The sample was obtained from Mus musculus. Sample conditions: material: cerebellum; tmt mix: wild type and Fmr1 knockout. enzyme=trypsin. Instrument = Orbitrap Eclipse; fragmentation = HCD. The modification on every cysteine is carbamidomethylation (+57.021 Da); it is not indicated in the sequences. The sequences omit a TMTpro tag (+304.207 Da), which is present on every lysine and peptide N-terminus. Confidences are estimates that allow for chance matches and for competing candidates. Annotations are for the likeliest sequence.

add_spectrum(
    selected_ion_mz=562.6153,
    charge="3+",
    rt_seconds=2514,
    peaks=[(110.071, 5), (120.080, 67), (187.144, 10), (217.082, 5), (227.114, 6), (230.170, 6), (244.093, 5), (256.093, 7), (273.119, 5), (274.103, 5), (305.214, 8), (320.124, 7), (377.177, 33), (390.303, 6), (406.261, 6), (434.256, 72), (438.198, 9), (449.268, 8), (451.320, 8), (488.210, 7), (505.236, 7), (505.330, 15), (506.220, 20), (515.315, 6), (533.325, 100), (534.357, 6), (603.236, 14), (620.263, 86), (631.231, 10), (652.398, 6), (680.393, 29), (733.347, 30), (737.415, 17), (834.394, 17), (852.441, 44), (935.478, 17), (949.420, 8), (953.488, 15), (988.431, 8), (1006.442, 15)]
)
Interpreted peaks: 533.33 is b2, 620.26 is y5, 434.26 is b1, 120.08 is imm F, 852.44 is b5, 377.18 is y3, 733.35 is y6, 680.39 is b3, 506.22 is y4, 737.42 is b4, 935.48 is b6-H2O, 834.39 is y7, 953.49 is b6, 1006.44 is y9, 505.33 is a2, 603.24 is y5-NH3, 988.43 is y9-H2O, 305.21 is whole tag, 949.42 is y8, 320.12 is internal-FGD, 256.09 is internal-GDT-H2O, 488.21 is y4-H2O, 406.26 is a1, 652.40 is a3, 515.32 is b2-H2O, 273.12 is y2-NH3, 217.08 is internal-DT, 274.10 is internal-GDT, 244.09 is internal-NE
Top hit: EVFGDTLNESRD [0.99]
Calculated monoisotopic mass: 1684.8229 Da
Explained intensity: 89%
Cleavages seen: 9 of 11
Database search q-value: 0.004
Observed mass: 1684.824 Da
Residues whose order the peaks leave open: S10-D12